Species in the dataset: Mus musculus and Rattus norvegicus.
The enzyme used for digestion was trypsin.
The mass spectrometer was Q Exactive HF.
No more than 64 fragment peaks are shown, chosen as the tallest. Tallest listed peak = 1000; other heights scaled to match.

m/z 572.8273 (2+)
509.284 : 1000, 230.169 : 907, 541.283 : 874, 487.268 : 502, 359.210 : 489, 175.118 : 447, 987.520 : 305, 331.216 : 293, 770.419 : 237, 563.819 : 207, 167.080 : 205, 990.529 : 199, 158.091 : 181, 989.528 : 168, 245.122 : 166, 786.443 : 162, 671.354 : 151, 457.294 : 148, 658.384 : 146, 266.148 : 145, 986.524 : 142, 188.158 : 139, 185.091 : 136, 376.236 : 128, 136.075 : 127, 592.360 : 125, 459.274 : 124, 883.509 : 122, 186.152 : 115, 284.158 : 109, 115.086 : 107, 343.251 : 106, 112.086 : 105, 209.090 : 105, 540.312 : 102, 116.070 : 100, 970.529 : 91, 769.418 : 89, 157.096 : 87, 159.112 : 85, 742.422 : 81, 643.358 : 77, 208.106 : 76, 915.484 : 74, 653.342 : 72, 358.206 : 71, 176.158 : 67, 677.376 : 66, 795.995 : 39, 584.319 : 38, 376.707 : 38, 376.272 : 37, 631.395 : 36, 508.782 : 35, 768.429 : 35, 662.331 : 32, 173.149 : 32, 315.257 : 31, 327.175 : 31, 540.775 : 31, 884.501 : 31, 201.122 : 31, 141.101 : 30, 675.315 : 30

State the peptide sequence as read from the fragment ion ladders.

From precursor m/z 572.8273 and charge 2+, the neutral mass comes to 1143.640 Da.

y series from the C-terminal end, starting value H2O + H+ (19.018):
y1 175.118: +156.100 = R
y? 658.384: +483.266 = a gap, not read here
y? 786.443: +128.059 = Q
Between the last y ion and the whole peptide (MH+): 358.20 = E with the terminal +229.16

With a proton (1.007) as the starting point, the b ladder from the N-terminus reads:
b1 359.210: +358.203 = E with the terminal +229.16
b2 487.268: +128.058 = Q
b3 584.319: +97.051 = P
b4 671.354: +87.035 = S
b5 770.419: +99.065 = V
b6 883.509: +113.090 = L/I
b7 970.529: +87.020 = S
How far from the last b ion to MH+ minus water? 156.11 = R

It matches (+229.16)-EQPSVLSR, which is 1143.645 Da by calculation. Telling L from I takes more than these masses.

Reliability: 99%
Peak assignments: {"imm R-NH3": 112.086, "y1-NH3": 158.091, "y1": 175.118, "intact tag": 230.169, "y2-NH3": 245.122, "int(PSV-H2O)": 266.148, "int(PSV)": 284.158, "a1": 331.216, "y3-NH3": 358.206, "b1": 359.210, "a2": 459.274, "b2": 487.268, "prec-H2O^2": 563.819, "b3": 584.319, "a4": 643.358, "b4-H2O": 653.342, "y6": 658.384, "b4": 671.354, "a5": 742.422, "y7-H2O": 768.429, "y7-NH3": 769.418, "b5": 770.419, "y7": 786.443, "b6": 883.509, "b7": 970.529}